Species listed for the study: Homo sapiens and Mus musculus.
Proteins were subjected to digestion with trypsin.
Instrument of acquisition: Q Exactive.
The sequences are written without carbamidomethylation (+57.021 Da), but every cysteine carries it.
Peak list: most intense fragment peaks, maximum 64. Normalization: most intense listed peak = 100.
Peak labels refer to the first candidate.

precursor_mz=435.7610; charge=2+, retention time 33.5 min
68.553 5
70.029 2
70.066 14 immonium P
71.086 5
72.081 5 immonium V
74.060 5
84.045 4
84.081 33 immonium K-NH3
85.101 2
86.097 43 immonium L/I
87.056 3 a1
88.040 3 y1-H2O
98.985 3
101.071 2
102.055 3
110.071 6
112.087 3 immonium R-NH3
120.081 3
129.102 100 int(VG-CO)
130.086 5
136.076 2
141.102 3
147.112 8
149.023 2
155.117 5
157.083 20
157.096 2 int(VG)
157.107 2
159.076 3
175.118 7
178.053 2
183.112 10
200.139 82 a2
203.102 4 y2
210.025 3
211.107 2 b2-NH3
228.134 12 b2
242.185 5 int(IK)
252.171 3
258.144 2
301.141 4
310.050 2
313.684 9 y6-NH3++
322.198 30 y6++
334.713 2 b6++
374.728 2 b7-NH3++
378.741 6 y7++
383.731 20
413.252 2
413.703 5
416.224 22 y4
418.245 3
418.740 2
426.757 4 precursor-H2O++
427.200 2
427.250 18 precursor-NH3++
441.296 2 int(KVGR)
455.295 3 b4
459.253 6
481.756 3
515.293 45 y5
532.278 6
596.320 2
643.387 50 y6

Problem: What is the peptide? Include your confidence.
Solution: NIKVGRPS - 0.95

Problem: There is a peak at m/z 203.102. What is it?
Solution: m/z: 203.102 | Ion: y2 | Description: the last 2 residues (PS), charge 1+

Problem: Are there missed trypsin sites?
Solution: 1, C-terminal to K3.

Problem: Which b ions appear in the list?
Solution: b2, b4 and b6.

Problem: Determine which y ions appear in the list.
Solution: y2, y4, y5, y6 and y7.